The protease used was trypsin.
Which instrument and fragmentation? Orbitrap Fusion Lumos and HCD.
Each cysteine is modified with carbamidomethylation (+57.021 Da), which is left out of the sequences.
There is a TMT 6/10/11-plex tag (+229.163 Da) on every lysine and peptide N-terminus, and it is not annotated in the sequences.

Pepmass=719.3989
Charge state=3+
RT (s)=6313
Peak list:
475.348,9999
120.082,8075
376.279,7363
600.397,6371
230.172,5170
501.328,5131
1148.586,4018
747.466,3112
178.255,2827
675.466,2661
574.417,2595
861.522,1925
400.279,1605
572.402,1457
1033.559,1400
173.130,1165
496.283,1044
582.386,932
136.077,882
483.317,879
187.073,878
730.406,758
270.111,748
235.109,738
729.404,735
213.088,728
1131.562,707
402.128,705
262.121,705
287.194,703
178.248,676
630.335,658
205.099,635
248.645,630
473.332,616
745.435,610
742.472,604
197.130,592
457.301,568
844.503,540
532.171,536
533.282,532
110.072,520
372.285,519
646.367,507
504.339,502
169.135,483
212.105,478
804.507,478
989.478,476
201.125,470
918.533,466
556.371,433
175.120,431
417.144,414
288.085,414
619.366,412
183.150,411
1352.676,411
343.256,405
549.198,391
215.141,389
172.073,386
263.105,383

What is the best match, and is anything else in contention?
GLTVFNGDDFGETVVK
Assignment confidence: confident

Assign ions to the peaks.
immonium F (120.082); int(NG) (172.073); int(TV-CO) (173.130); int(GE) (187.073); int(LT-H2O) (197.130); int(TV) (201.125); int(FG) (205.099); int(LT) (215.141); whole tag (230.172); int(DF-CO) (235.109); int(FN) (262.121); int(DF) (263.105); b(1) (287.194); int(GDD) (288.085); a(2) (372.285); y(1) (376.279); b(2) (400.279); int(NGDD) (402.128); a(3) (473.332); y(2) (475.348); b(3)-H2O (483.317); b(3) (501.328); a(4) (572.402); y(3) (574.417); b(4)-H2O (582.386); b(4) (600.397); y(4) (675.466); b(5) (747.466); y(5) (804.507); y(6)-NH3 (844.503); b(7) (918.533); b(8) (1033.559); b(9)-NH3 (1131.562); b(9) (1148.586); b(11) (1352.676)

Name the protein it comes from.
YibE/F family protein (Dhaf_4236, B8FUH3), residues 44 to 59.

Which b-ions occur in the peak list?
b1, b2, b3, b4, b5, b7, b8, b9 and b11.